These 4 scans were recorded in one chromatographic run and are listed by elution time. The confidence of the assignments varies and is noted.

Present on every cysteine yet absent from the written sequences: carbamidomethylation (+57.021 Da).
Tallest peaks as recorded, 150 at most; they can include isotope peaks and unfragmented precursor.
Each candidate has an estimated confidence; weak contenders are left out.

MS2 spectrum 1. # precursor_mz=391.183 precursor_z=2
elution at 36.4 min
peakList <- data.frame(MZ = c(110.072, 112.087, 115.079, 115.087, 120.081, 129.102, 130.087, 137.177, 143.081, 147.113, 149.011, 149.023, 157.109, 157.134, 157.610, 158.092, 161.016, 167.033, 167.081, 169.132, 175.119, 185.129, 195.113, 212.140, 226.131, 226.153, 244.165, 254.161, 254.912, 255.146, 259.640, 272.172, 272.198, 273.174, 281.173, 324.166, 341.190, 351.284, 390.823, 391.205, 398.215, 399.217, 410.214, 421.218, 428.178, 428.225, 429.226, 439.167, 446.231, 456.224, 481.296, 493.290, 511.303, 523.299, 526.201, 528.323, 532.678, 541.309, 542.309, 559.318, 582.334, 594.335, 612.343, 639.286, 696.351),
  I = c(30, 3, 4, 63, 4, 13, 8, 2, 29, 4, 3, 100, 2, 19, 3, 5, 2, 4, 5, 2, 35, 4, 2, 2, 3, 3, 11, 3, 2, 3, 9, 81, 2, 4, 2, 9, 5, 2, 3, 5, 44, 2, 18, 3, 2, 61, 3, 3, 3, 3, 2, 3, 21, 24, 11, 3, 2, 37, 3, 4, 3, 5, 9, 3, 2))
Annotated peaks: y(1) +R = 175.119, y(2) +P = 272.172, y(3) +S[Phospho] = 439.167, y(4) +S = 526.201, y(5) +L = 639.286, b(2) +AA = 143.081, y(1)-H2O = 157.109, y(1)-NH3 = 158.092, y(2)-H2O = 254.161, y(2)-NH3 = 255.146, y(3)-H3PO4 = 341.190, y(4)-H3PO4 = 428.225, y(5)-H3PO4 = 541.309, y(6)-H3PO4 = 612.343, a(2) = 115.087, internal AL-CO = 157.134, internal AL = 185.129, imm(R-NH3) = 112.087, y(2) 13C = 273.174, y(4)-H3PO4 13C = 429.226, y(5)-H3PO4 13C = 542.309
Rank 1: AALSS[Phospho]PR [high, 98%]
PTMs: phosphorylation on S5
Matched intensity: 50%
Bonds covered: 5 of 6
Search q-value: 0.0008

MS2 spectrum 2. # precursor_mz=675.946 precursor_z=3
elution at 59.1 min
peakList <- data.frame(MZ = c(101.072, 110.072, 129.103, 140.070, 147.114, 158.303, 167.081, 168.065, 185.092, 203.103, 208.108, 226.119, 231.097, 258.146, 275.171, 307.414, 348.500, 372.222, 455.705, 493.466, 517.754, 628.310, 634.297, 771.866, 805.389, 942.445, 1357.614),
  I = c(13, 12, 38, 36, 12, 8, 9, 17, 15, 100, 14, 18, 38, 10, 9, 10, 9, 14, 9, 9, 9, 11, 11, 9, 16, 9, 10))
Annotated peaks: y(1) +K = 147.114, y(2) +Q = 275.171, y(3) +P = 372.222, y(7) = 805.389, y(8) +H = 942.445, y(12) = 1357.614, b(2) +TE = 231.097, y(1)-H2O = 129.103, y(2)-NH3 = 258.146, a(2) = 203.103, internal PS-H2O = 167.081, internal PS = 185.092, internal PQ = 226.119, imm(Q) = 101.072, imm(H) = 110.072
Rank 1: TESS[Phospho]PSEASQHSMQSPQK [medium, 65%] or TES[Phospho]SPSEASQHSMQSPQK [very low, 10%] or TESSPS[Phospho]EASQHSMQSPQK [very low, 10%]
The site of the modification is ambiguous.

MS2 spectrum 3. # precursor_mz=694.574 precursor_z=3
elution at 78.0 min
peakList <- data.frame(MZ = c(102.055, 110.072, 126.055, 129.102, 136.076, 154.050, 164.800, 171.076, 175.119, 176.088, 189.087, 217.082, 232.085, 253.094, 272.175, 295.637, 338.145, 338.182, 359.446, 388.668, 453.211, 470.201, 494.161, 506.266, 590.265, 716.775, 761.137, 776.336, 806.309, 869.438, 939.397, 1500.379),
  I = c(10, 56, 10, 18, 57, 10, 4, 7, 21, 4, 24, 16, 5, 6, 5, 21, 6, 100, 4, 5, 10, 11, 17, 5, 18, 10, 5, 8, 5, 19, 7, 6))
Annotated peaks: y(1) +R = 175.119, y(2) +Y = 338.182, y(3) +D = 453.211, y(4) +H = 590.265, y(4)++ = 295.637, y(6) +GE = 776.336, y(6)++ = 388.668, y(7) +Y = 939.397, y(7)++ = 470.201, b(2) +SE = 217.082, y(12)-H3PO4++ = 716.775, a(2) = 189.087, internal HD = 253.094, imm(E) = 102.055, imm(H) = 110.072, imm(Y) = 136.076
Rank 1: SEDGYHS[Phospho]DGDYGEHDYR [fairly high, 95%]
PTMs: phosphorylation on S7
Matched intensity: 75%
Bonds covered: 7 of 16

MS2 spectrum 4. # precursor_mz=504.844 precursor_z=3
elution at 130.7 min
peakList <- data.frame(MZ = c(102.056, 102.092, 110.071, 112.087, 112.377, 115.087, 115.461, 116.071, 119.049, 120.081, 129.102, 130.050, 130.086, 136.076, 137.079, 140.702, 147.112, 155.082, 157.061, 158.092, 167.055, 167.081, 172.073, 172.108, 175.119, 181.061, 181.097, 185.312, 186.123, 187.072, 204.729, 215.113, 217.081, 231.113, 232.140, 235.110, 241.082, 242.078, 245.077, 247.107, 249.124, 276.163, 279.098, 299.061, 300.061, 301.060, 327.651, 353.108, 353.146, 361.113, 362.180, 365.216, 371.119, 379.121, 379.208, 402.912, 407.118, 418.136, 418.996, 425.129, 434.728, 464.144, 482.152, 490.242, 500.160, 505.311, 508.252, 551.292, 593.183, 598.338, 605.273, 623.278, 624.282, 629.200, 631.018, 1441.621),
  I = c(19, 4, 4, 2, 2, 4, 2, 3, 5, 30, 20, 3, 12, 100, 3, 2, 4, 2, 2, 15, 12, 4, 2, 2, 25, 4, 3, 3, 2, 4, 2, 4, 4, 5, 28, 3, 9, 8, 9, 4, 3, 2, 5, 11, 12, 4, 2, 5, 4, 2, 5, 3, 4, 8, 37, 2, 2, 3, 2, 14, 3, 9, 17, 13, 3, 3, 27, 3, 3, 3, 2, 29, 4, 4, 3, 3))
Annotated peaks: y(1) +R = 175.119, y(2) +G = 232.140, y(3) +F = 379.208, y(4) +E = 508.252, y(5) +D = 623.278, y(1)-NH3 = 158.092, y(2)-NH3 = 215.113, y(3)-NH3 = 362.180, y(4)-H2O = 490.242, y(5)-H2O = 605.273, b(2)-H2O = 241.082, b(5)-H3PO4 = 500.160, b(6)-H3PO4 = 629.200, a(1) = 102.056, internal GE = 187.072, internal DE-CO = 217.081, internal DE = 245.077, internal YD = 279.098, imm(R-NH3) = 112.087, imm(F) = 120.081, imm(Y) = 136.076, imm(Y) 13C = 137.079, y(5) 13C = 624.282
Rank 1: EES[Phospho]DGEYDEFGR [fairly high, 90%] or EESDGEY[Phospho]DEFGR [very low, 5%]
The site of the modification is ambiguous.
PTMs: phosphorylation on S3
Matched intensity: 60%
Bonds covered: 5 of 11
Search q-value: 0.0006

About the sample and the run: The sample derives from Homo sapiens. Recorded for this sample: health: multiple myeloma; strain: MM.1S; extract: phosphopeptide enrichment (Fe3+-IMAC). Digest: trypsin. The instrument was Q Exactive Plus, and the fragmentation method was HCD.